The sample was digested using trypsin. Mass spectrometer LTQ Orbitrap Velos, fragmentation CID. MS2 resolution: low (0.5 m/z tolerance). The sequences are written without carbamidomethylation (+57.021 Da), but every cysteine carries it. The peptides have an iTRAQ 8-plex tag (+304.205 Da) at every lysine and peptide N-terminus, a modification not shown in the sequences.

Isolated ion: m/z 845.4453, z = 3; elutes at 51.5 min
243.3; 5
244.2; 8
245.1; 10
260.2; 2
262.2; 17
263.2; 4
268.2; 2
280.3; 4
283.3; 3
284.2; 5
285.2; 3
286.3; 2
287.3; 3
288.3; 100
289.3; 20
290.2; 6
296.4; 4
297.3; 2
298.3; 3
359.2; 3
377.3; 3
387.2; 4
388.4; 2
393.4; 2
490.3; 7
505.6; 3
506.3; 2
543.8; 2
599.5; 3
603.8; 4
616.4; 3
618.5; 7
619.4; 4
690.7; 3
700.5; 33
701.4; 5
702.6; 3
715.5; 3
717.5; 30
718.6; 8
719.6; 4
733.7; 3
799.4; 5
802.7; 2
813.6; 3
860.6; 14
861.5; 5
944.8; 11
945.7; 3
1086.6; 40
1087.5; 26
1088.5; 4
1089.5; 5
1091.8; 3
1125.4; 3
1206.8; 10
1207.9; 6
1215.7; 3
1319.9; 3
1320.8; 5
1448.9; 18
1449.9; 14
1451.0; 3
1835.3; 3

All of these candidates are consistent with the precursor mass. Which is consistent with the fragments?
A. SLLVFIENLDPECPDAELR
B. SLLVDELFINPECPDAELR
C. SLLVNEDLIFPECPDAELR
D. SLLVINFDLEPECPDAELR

Best fit: D

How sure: 99%
Ions assigned: 245.1 -> y4++, 288.3 -> y2, 505.6 -> b2, 543.8 -> y9++, 599.5 -> y10-H2O++, 618.5 -> b3, 700.5 -> y6, 701.4 -> y6 M+1, 717.5 -> b4, 718.6 -> b4 M+1, 802.7 -> a5, 860.6 -> y7, 861.5 -> y7 M+1, 944.8 -> b6, 945.7 -> b6 M+1, 1086.6 -> y9, 1087.5 -> y9 M+1, 1091.8 -> b7, 1206.8 -> b8, 1207.9 -> b8 M+1, 1215.7 -> y10, 1319.9 -> b9, 1448.9 -> b10, 1449.9 -> b10 M+1